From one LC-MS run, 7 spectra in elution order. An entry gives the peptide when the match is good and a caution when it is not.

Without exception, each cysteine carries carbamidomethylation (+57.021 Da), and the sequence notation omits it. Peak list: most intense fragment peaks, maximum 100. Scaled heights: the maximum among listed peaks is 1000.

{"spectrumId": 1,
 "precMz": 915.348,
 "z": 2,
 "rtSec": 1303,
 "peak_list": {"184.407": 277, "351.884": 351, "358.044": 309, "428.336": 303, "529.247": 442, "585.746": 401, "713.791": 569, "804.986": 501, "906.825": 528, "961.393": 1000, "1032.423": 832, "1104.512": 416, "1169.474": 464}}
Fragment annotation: y4+ (529.247), y12++ (713.791), precursor-NH3++ (906.825), y8+ (961.393), y9+ (1032.423), y10+ (1169.474)
Matches: {"CENPCHAGSCQPCPR": 0.90}
Molecular formula: C69H108N26O25S4
Calculated mass: 1828.6862 Da

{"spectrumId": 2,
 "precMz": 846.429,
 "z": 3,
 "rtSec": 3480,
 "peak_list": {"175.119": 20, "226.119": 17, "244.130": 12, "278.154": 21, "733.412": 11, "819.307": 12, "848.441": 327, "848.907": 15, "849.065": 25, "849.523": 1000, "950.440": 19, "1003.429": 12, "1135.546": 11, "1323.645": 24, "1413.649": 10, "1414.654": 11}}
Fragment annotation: no ion series assigned
Matches: unassigned

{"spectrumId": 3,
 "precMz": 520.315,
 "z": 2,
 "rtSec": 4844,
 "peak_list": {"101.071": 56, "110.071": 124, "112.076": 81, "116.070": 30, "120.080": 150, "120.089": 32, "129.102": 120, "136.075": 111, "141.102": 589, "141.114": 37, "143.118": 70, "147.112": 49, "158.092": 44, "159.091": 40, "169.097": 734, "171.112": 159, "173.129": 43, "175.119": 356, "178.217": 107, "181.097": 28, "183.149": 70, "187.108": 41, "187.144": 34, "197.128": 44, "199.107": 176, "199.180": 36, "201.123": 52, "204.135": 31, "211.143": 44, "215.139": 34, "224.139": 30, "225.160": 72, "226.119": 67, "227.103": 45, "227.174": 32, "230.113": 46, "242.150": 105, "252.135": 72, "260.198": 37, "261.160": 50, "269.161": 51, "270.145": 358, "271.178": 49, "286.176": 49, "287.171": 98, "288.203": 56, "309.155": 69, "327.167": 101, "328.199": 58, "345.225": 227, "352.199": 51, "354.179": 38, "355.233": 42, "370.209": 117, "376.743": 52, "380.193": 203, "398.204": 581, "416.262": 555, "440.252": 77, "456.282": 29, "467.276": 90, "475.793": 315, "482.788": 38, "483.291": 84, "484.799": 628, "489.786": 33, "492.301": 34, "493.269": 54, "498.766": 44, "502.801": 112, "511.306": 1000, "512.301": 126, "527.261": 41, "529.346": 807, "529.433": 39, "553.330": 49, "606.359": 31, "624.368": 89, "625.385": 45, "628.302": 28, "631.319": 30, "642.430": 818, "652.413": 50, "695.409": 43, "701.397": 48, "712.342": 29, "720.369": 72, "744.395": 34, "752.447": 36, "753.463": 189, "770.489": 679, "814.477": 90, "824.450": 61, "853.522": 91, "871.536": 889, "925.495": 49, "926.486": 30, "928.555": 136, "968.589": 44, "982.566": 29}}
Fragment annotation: no ion series assigned
Matches: not identified

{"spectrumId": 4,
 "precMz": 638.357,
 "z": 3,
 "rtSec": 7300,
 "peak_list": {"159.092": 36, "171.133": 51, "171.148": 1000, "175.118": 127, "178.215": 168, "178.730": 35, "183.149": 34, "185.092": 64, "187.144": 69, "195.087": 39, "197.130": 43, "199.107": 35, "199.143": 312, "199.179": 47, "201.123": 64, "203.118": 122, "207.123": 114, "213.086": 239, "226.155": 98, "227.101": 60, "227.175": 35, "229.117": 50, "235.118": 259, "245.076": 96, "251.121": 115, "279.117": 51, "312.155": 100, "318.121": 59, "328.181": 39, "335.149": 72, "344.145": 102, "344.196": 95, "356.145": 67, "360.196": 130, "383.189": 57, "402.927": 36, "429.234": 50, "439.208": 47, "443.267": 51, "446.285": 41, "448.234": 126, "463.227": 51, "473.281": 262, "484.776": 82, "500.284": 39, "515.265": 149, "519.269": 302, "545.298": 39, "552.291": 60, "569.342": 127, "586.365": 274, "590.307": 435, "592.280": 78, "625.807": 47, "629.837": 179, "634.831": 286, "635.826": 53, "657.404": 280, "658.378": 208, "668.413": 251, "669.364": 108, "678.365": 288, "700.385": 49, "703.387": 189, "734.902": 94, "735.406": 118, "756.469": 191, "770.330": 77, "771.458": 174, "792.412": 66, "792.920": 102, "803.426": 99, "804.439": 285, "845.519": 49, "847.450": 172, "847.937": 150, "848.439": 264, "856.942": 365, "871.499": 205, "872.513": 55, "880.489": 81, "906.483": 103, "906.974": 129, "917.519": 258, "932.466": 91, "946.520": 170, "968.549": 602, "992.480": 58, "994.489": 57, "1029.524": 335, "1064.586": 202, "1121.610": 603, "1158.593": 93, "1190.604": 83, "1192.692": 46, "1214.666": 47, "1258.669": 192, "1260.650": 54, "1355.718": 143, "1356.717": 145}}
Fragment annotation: imm(W) (159.092), y3+ (446.285), y8++ (515.265), b5+ (545.298), b6+ (658.378), b7+ (771.458), y6+ (803.426), y7+ (932.466), y8+ (1029.524)
Matches: {"TKTDVLILPEEVEWIK": 0.90}
Molecular formula: C89H145N19O27
Calculated mass: 1912.0557 Da

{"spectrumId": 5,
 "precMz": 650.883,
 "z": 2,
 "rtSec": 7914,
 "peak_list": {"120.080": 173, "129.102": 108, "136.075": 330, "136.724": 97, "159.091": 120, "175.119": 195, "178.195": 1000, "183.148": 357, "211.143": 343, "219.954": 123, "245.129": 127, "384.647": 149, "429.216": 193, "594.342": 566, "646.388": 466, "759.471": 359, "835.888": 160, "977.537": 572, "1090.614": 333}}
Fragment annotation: no ion series assigned
Matches: no peptide assigned

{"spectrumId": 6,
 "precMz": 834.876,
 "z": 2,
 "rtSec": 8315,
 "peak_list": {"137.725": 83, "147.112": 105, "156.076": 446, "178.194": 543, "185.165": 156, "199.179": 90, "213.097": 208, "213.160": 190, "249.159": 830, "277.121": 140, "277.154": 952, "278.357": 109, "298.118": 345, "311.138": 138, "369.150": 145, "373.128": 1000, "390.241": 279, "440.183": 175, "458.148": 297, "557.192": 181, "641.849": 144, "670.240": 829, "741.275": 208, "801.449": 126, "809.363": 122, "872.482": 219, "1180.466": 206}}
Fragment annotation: no ion series assigned
Matches: unknown

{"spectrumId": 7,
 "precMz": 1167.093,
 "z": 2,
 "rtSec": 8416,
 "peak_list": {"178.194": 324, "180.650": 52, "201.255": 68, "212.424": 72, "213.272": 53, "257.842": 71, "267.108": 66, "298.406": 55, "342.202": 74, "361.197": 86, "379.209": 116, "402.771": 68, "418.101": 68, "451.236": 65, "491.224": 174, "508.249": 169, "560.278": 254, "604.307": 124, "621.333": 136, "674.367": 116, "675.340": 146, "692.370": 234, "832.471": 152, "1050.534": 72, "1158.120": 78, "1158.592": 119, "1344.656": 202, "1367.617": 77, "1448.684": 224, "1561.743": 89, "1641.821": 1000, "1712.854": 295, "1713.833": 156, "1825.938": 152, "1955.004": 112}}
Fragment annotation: internal HE (267.108), b3-H2O+ (361.197), b3+ (379.209), b4-NH3+ (491.224), b4+ (508.249), y5+ (560.278), b5-NH3+ (604.307), b5+ (621.333), b6-H2O+ (674.367), b6-NH3+ (675.340), b6+ (692.370), precursor-NH3++ (1158.592), y11+ (1344.656), y14+ (1641.821), y15+ (1712.854), y16+ (1825.938), y17+ (1955.004)
Matches: {"QLHELAPSIFFYLVDAEQGR": 0.90}
Molecular formula: C108H161N27O31
Calculated mass: 2332.1852 Da

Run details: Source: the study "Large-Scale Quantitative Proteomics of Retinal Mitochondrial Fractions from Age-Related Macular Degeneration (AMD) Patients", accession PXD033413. Derived from Homo sapiens. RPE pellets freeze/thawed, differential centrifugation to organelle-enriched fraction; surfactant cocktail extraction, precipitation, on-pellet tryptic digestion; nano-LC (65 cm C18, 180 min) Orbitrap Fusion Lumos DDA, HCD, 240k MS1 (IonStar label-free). The proteins underwent trypsin digestion. The mass spectrometer was Orbitrap Fusion Lumos.